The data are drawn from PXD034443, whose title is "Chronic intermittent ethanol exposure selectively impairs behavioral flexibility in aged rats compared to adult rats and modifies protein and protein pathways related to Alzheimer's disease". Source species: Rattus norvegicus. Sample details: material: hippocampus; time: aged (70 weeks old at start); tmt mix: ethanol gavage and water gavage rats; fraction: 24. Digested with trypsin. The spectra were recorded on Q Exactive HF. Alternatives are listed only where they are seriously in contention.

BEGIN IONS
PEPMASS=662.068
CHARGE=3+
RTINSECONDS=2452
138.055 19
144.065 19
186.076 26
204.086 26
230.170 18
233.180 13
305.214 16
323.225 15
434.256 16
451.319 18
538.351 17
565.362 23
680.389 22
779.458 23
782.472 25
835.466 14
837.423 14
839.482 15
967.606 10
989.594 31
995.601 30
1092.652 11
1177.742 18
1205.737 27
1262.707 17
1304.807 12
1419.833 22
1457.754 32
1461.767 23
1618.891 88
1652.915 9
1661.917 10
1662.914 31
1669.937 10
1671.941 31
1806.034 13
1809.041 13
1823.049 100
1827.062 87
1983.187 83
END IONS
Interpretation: [+304.2071]-EK[+304.2071]EPIVDNK[+304.2071] (99%)
Explained intensity: 27% | Backbone bonds with an ion: 7 of 8 | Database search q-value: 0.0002 | Precursor neutral mass: 1983.182 Da
Assignments:
m/z 305.21: whole tag
m/z 434.26: b1
m/z 451.32: y1
m/z 565.36: y2
m/z 680.39: y3
m/z 779.46: y4
m/z 967.61: a3
m/z 989.59: y6
m/z 995.60: b3
m/z 1092.65: b4
m/z 1177.74: a5
m/z 1205.74: b5
m/z 1304.81: b6
m/z 1419.83: b7